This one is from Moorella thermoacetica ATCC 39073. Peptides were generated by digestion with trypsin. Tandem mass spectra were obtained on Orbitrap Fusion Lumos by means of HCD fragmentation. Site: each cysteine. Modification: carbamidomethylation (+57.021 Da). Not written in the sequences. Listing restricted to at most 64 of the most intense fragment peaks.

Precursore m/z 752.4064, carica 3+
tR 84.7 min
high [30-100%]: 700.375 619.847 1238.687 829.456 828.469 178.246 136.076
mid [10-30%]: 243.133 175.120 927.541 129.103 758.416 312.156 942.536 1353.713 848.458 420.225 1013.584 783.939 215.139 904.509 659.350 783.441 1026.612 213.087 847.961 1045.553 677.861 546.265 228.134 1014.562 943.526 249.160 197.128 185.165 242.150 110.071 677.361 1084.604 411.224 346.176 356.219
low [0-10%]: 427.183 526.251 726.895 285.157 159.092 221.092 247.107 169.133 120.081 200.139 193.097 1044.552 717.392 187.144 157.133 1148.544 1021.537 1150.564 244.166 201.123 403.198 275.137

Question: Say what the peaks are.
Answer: 700.375 y6, 619.847 y11++, 1238.687 y11, 828.469 y7, 136.076 imm. Y, 243.133 int. LE, 175.120 y1, 927.541 y8, 312.156 int. VDP, 1353.713 y12, 848.458 y15++ M+1, 783.939 y14++ M+1, 215.139 int. LE-CO, 904.509 y16++, 783.441 y14++, 1026.612 y9, 213.087 int. DP, 847.961 y15++, 677.861 y12++ M+1, 228.134 b3, 677.361 y12++, 411.224 int. PDVV, 356.219 int. LEL, 427.183 int. VDPD, 726.895 y13++, 285.157 b4, 221.092 int. GY, 200.139 a3, 193.097 int. GY-CO

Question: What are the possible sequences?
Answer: {"AGVGYLELVDPDVVKPSNLNR": 0.99}